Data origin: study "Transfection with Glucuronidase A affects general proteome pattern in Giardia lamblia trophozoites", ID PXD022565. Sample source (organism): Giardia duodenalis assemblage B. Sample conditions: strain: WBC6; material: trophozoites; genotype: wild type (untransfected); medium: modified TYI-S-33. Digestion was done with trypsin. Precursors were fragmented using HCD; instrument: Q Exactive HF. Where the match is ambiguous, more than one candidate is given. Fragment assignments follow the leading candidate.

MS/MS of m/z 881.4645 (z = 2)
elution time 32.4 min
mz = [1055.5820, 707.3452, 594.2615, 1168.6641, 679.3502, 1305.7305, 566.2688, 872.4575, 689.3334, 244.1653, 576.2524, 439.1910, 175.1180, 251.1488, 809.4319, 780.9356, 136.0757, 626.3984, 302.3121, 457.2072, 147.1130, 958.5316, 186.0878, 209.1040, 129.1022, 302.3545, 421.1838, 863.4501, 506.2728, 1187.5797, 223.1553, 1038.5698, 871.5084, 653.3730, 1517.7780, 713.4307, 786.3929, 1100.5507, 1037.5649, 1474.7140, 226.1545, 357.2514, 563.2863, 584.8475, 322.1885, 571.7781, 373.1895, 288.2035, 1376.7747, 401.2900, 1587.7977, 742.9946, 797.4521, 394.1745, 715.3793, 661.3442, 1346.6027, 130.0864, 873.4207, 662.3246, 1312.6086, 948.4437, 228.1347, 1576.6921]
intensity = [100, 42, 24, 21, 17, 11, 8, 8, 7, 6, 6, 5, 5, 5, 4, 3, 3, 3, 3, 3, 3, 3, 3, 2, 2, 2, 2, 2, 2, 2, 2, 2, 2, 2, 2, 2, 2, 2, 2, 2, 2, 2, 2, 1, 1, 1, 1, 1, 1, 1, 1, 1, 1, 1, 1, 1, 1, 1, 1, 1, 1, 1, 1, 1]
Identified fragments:
y1 175.12
AH internal 209.10
HL-CO internal 223.16
HL internal 251.15
y2 288.20
AHL internal 322.19
y3 401.29
b6-H2O 439.19
b6 457.21
PSAHL internal 506.27
a7 566.27
b7-H2O 576.25
y12++ 584.85
b7 594.26
y6 626.40
y13++ 653.37
a8 679.35
b8-H2O 689.33
b8 707.35
y7 713.43
y16++ 780.94
b9-H2O 786.39
y8-NH3 797.45
y17++ 809.43
y9 871.51
precursor-H2O++ 872.46
b10-H2O 873.42
b11 948.44
y10 958.53
y11-H2O 1037.56
y11-NH3 1038.57
y11 1055.58
y12 1168.66
y13 1305.73
y14 1376.77
b17 1474.71
b18 1587.80
Sequence: SGGPSAHLPSGTSPGAILR (very strong)
Modifications: none; Calculated monoisotopic mass: 1760.9169 Da; Precursor mass error: -1.4 ppm; Explained intensity: 85%; Stretches of unproven order: S1-G2, P4-S5, P14-A16